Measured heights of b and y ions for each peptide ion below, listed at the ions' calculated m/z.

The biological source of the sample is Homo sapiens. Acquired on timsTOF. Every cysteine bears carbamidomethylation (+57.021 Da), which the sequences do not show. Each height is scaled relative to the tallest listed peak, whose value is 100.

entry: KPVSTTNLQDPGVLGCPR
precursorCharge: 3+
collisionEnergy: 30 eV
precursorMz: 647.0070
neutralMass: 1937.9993
mz: [272.172,325.223,364.701,421.243,428.229,432.202,485.272,485.742,489.224,513.303,542.785,549.772,602.308,606.314,614.351,619.822,669.357,701.376,725.899,728.394,758.398,834.425,841.478,855.451,857.433,969.536,970.477,1084.563,1098.536,1181.616,1238.638]
int: [43,43,39,60,56,32,46,30,100,12,77,45,89,25,13,76,39,19,12,38,34,27,18,70,29,21,20,33,21,30,26]
ion: ["y2","b3","b7^2","b8^2","y8^2","y3","b9^2","y9^2","y4","b5","b10^2","y10^2","y5","y11^2","b6","b12^2","b13^2","y6","b14^2","b7","y7","b16^2","b8","y8","y16^2","b9","y9","b10","y10","b11","b12"]

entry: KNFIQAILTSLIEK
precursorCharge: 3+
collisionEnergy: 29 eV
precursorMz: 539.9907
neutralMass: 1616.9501
mz: [351.700,389.239,390.214,502.324,503.298,589.356,631.356,690.403,702.393,803.487,815.477,916.571,928.561,987.608]
int: [92,48,55,50,46,51,37,100,22,71,27,45,32,26]
ion: ["b6^2","y3","b3","y4","b4","y5","b5","y6","b6","y7","b7","y8","b8","y9"]

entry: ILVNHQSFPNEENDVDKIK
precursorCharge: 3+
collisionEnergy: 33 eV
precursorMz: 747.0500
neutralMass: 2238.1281
mz: [388.292,480.753,503.319,518.782,545.275,575.804,577.346,602.387,640.325,650.823,705.404,717.414,767.873,792.436,819.381,831.457,900.432,939.505,957.453,960.500,990.477,1006.987,1047.019,1063.529,1089.542,1150.600,1203.585,1300.638]
int: [30,61,17,38,20,52,22,37,100,89,40,14,47,18,28,75,33,75,29,13,29,61,53,35,25,55,41,18]
ion: ["y3","y8^2","y4","b9^2","y9^2","b10^2","b5","y5","b11^2","y11^2","b6","y6","y13^2","b7","b14^2","y7","y15^2","b8","y16^2","y8","b17^2","y17^2","b18^2","y18^2","y9","b10","y10","y11"]

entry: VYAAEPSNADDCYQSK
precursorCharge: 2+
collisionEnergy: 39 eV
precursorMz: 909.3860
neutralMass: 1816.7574
mz: [234.145,263.139,334.176,362.203,405.213,525.267,534.256,631.309,685.297,718.341,800.324,832.384,903.421,915.351,986.388,1100.431,1187.463,1284.516,1413.559,1456.568,1484.596,1555.633,1671.659]
int: [79,70,61,21,23,31,82,34,31,27,22,63,40,31,49,50,46,100,44,12,50,43,42]
ion: ["y2","b2","b3","y3","b4","y4","b5","b6","y5","b7","y6","b8","b9","y7","y8","y9","y10","y11","y12","b13","y13","y14","b15"]